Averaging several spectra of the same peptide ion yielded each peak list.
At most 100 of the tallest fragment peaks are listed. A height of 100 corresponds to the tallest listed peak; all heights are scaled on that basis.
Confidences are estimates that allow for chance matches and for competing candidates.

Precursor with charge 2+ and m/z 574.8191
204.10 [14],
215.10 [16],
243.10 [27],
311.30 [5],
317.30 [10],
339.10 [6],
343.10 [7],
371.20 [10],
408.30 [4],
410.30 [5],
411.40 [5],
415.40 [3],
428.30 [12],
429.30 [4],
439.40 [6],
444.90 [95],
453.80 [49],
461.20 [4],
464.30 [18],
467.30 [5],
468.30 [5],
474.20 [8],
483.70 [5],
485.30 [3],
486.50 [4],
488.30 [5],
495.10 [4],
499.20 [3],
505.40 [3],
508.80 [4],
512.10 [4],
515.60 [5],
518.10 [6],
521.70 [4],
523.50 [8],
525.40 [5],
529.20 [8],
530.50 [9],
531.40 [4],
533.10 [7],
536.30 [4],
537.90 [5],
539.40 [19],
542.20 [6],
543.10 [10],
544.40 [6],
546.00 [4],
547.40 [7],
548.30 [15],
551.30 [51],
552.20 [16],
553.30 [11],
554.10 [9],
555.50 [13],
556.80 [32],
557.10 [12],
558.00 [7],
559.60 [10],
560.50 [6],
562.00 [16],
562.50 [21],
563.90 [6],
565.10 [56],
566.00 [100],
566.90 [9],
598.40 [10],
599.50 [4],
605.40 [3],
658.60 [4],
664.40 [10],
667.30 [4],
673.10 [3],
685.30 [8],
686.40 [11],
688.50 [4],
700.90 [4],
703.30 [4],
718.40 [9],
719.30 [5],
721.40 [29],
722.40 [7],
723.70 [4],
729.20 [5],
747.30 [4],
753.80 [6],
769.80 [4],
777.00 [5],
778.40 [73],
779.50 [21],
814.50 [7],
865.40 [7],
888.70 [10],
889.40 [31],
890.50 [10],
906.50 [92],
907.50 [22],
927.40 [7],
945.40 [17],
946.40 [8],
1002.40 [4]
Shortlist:
- LEQGGISFIGK (0.99)
Mods: none
Formula: C52H85N13O16
Monoisotopic mass: 1147.6237 Da
Source protein: CTP synthase (ura7, O42644)
Protein positions: 498-508
Protein's organism: Schizosaccharomyces pombe
Order taken from the database: L1-E2, G10-K11
Marked peaks:
204.10	y2+
215.10	a2+
243.10	b2+
317.30	y3+
343.10	a3+
371.20	b3+
428.30	b4+
429.30	b4+ isotope
444.90	y9-H2O++
453.80	y9++
464.30	y4+
467.30	b5-H2O+
485.30	b5+
551.30	y5+
552.20	y5+ isotope
566.00	precursor-H2O++
598.40	b6+
599.50	b6+ isotope
664.40	y6+
667.30	b7-H2O+
685.30	b7+
721.40	y7+
722.40	y7+ isotope
778.40	y8+
779.50	y8+ isotope
906.50	y9+
907.50	y9+ isotope
927.40	b9-H2O+
945.40	b9+
946.40	b9+ isotope

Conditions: Taxon: Schizosaccharomyces pombe. Fragmentation = CID. Expect fragment mass errors of up to 0.5 m/z.